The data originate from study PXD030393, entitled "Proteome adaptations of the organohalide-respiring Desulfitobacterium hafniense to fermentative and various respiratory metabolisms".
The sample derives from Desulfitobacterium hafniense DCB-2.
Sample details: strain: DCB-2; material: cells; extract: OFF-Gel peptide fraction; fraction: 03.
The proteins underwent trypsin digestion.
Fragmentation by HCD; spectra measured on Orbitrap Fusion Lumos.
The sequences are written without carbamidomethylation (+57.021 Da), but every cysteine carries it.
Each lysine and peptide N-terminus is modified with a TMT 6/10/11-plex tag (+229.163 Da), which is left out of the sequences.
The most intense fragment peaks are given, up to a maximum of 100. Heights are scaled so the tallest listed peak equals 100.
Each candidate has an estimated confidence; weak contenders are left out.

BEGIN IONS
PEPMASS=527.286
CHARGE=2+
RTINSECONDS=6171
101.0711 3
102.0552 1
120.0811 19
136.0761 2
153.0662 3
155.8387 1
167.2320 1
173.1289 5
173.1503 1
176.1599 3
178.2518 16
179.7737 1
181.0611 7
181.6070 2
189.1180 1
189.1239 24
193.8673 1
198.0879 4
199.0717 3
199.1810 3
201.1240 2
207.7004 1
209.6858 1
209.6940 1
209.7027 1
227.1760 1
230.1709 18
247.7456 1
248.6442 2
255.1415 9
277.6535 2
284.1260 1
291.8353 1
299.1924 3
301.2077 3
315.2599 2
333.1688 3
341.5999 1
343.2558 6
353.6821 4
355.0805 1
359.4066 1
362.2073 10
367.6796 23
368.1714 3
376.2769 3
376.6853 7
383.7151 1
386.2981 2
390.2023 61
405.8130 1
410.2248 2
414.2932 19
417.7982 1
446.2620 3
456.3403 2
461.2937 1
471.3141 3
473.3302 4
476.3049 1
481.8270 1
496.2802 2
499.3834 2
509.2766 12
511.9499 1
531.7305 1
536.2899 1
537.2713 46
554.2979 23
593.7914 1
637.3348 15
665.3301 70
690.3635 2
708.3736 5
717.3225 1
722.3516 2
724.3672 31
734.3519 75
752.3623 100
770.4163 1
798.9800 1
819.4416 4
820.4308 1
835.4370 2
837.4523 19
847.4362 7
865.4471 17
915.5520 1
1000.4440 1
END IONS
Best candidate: CFQSLLG
Certainty: 75%
Alternative assignments: none found
Fragment ions:
- imm(Q), 101.0711
- imm(F), 120.0811
- internal SL-28, 173.1289
- y2, 189.1239
- internal LL-28, 199.1810
- internal SL, 201.1240
- internal LL, 227.1760
- whole tag, 230.1709
- a1, 362.2073
- b1, 390.2023
- a2, 509.2766
- b2, 537.2713
- a3, 637.3348
- b3, 665.3301
- a4, 724.3672
- b4-18, 734.3519
- b4, 752.3623
- a5, 837.4523
- b5-18, 847.4362
- b5, 865.4471